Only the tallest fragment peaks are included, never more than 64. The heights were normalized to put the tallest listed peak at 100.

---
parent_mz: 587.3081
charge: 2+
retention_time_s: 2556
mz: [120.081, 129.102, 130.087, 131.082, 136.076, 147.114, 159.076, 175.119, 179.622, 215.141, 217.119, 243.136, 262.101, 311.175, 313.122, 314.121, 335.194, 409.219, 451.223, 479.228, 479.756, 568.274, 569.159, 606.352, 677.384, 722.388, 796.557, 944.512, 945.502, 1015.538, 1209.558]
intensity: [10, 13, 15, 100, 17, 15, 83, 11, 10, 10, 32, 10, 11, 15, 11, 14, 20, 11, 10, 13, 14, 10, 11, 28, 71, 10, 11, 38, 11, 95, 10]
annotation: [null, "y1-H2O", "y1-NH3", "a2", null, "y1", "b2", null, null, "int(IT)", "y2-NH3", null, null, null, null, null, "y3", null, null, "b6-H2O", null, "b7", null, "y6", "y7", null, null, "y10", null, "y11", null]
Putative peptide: SAAD[Dehydrated]GLASAITSK
Posterior probability: 85%
Other contenders: something else [15%]
Modifications: dehydration on D4
Chemical formula: C49H84N14O19
Error: -1.8 ppm
Matched intensity: 73%
Bonds covered: 6 of 12
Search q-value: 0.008
From protein: Cell wall mannoprotein 1 (AO090011000119, Q2U193)
Location: 132-144
Order not fixed by the main ion series: S1-A2, D4-L6, S8-I10, T11-S12

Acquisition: The study's record names Lathyrus oleraceus and Aspergillus oryzae RIB40. The study asks how spore inoculum size affects solid-state fermentation of whole yellow pea by Aspergillus oryzae, grown for 7 days. Aqueous extracts of colonized peas from different inoculum sizes were compared by secretome proteomics, alongside enzyme assays, colonization, biomass loss and sporulation. Experimental condition: material: aqueous extract of colonized pea; time: 7 days; medium: whole yellow pea (solid-state fermentation). Digestion protease: trypsin. Acquisition was done on Orbitrap Exploris 480.